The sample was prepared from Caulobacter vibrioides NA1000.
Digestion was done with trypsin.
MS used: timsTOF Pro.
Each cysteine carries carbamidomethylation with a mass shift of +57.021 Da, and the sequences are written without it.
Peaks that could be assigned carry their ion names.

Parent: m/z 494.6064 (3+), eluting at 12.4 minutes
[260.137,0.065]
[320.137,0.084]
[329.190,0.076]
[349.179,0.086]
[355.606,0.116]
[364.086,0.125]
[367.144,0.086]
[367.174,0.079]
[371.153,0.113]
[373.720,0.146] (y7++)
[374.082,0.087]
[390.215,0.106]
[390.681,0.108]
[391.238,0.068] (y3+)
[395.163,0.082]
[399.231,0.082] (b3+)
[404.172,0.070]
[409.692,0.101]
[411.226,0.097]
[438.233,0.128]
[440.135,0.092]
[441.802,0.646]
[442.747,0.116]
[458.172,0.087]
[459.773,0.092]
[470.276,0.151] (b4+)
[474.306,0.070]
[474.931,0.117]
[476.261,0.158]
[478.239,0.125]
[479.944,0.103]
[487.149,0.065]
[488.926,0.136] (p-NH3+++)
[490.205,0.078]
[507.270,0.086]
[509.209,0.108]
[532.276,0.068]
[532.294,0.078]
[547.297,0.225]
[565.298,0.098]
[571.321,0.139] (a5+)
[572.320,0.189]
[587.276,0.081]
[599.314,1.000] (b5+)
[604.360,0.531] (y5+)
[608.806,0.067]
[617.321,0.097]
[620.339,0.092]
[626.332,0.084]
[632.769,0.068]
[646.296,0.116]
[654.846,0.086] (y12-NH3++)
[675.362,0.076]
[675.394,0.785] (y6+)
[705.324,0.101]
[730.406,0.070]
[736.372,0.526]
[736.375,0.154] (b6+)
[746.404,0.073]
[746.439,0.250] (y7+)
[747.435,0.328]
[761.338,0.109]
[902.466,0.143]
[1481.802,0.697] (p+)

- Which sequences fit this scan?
  RIEAEHAAGRPFK [almost certain, 99%]

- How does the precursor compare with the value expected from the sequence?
  Against the calculated m/z of 494.6039, the error is +5.0 ppm.